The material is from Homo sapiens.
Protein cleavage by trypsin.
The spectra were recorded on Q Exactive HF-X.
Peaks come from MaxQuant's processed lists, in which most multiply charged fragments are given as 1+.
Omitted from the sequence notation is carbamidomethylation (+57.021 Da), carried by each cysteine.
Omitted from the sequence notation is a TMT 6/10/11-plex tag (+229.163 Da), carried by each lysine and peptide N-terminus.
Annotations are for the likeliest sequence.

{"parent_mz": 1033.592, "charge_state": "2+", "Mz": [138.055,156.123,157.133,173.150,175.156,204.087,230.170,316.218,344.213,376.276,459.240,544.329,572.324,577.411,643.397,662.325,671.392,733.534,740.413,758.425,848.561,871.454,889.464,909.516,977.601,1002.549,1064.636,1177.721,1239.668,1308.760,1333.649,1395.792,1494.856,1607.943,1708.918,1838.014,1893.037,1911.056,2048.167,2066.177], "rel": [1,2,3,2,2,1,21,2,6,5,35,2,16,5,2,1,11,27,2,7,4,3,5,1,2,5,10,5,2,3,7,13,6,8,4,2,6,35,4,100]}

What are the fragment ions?
376.276 y1 +K | 733.534 y2 +K | 848.561 y3 +D | 977.601 y4 +E | 1064.636 y5 +S | 1177.721 y6 +I | 1308.760 y7 +M | 1395.792 y8 +S | 1494.856 y9 +V | 1607.943 y10 +I | 344.213 b1 +N | 459.240 b2 +D | 572.324 b3 +I | 671.392 b4 +V | 758.425 b5 +S | 889.464 b6 +M | 1002.549 b7 +I | 1333.649 b10 +SED | 740.413 b5-H2O | 871.454 b6-H2O | 316.218 a1 | 544.329 a3 | 643.397 a4 | 2066.177 prec | 230.170 whole tag

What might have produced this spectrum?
{"NDIVSMISEDKK": 0.99}

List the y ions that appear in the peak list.
y1, y2, y3, y4, y5, y6, y7, y8, y9 and y10.

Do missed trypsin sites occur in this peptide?
Yes, 1; the enzyme did not cut after K11.

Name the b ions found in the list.
b1, b2, b3, b4, b5, b6, b7 and b10.

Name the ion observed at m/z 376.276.
Assignment for m/z 376.276: y1, i.e. the last residue (K), charge 1+.